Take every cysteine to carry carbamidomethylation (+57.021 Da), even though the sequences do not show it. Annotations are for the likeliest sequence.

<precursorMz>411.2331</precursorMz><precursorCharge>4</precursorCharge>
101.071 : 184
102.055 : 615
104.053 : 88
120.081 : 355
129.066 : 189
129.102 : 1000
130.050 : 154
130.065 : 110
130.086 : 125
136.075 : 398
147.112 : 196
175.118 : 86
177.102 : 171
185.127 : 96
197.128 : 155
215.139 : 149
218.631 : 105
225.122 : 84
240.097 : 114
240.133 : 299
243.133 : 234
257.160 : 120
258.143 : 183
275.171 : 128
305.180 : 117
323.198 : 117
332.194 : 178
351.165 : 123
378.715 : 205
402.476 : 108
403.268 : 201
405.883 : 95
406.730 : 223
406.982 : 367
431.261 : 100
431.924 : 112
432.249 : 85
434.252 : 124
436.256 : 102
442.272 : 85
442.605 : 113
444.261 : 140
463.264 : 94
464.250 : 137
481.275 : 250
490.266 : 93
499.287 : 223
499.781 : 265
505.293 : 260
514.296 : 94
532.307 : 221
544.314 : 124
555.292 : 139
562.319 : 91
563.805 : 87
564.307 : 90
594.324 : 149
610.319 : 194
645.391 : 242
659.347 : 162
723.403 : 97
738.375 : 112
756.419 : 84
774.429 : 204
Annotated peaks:
147.11 → y1 +K
275.17 → y2 +Q
403.27 → y3 +K
532.31 → y4 +E
645.39 → y5 +L
323.20 → y5²⁺
774.43 → y6 +E
444.26 → y7²⁺ +L
505.29 → y12³⁺
129.10 → y1-H2O
130.09 → y1-NH3
257.16 → y2-H2O
258.14 → y2-NH3
514.30 → y4-H2O
756.42 → y6-H2O
378.72 → y6-H2O²⁺
499.29 → y8-H2O²⁺
499.78 → y8-NH3²⁺
563.81 → y9-H2O²⁺
564.31 → y9-NH3²⁺
240.10 → b2-NH3
481.28 → b4-NH3
610.32 → b5-NH3
738.38 → b6-NH3
490.27 → b8-H2O²⁺
101.07 → a1
406.73 → parent-H2O⁴⁺
406.98 → parent-NH3⁴⁺
215.14 → LE-CO internal
225.12 → LE-H2O internal
243.13 → LE internal
102.06 → immonium E
Match: QQKLEQLELEKQK
Confidence in the match: confident, 99%
Backbone bonds with an ion: 8 of 12 | Source protein: Protein FAM107B (FAM107B, Q9H098) | Residues: 88-100

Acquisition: Sample origin: Homo sapiens. Triplex SILAC-labelled cells treated with DMSO or lenalidomide; lysates digested, either anti-K-ε-GG (diGly) peptide enrichment or whole proteome; basic reversed-phase fractionation; LC-MS/MS on Q Exactive. Experimental condition: extract: whole proteome; method: triplex SILAC (light/medium/heavy), basic reversed-phase fractionation, Q Exactive; silac mix: light lenalidomide 1 uM, medium lenalidomide 10 uM, heavy DMSO; fraction: 15. Proteolysis: trypsin. Fragmentation used: HCD.